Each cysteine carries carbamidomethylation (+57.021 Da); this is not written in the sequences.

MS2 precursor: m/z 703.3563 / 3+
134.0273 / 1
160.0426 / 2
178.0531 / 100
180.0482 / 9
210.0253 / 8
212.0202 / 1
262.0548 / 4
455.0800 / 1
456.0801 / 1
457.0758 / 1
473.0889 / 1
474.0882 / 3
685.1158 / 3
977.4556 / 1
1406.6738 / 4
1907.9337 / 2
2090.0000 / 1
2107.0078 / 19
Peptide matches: {"TPVSEKVTKCCTESLVNR": "toss-up, 60%"}
Measured neutral mass: 2107.047 Da
Fragment ions: -

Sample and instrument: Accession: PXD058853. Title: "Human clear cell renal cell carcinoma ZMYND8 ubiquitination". In terms of species, the sample is from Homo sapiens. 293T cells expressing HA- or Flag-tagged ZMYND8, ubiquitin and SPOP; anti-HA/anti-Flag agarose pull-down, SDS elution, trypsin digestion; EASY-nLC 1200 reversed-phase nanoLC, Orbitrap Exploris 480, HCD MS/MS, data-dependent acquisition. Recorded for this sample: strain: HEK293T; material: cell lysate immunoprecipitate; genotype: overexpression of tagged ZMYND8, ubiquitin and SPOP. The peptides come from proteins digested with trypsin. Processing: isotope clusters collapsed and converted to charge 1; other peaks left as measured.